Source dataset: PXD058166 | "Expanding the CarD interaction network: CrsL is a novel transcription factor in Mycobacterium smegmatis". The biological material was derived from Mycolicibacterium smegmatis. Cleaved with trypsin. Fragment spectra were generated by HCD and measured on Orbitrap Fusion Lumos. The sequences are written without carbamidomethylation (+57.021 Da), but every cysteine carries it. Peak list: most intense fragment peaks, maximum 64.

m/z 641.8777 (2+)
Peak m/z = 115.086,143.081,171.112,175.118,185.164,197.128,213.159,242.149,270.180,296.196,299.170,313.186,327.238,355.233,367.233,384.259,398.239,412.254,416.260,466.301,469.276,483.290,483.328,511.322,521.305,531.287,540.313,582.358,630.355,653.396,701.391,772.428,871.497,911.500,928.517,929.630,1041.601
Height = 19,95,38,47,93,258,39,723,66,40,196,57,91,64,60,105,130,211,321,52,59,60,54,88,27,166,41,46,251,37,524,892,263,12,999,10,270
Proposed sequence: AAVIGVAAVDAGLR (confident)
Monoisotopic mass: 1281.7405 Da
Precursor mass error: +0.3 ppm
Intensity explained: 88%
Backbone bonds with an ion: 10 of 13
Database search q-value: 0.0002
Source protein: DUF5652 domain-containing protein (MSMEI_1160, I7G386)
Position in protein: 14-27
Taxon: Mycolicibacterium smegmatis
Labelled peaks:
mz,ion
115.086,a2
143.081,b2
171.112,AV internal
175.118,y1
185.164,VI-28 internal
213.159,VI internal
242.149,b3
270.180,VIG internal
299.170,GVAA internal
327.238,a4
355.233,b4
384.259,a5
412.254,b5
416.260,y4
483.328,a6
511.322,b6
521.305,y11(2+)
531.287,y5
582.358,b7
630.355,y6
653.396,b8
701.391,y7
772.428,y8
871.497,y9
928.517,y10
1041.601,y11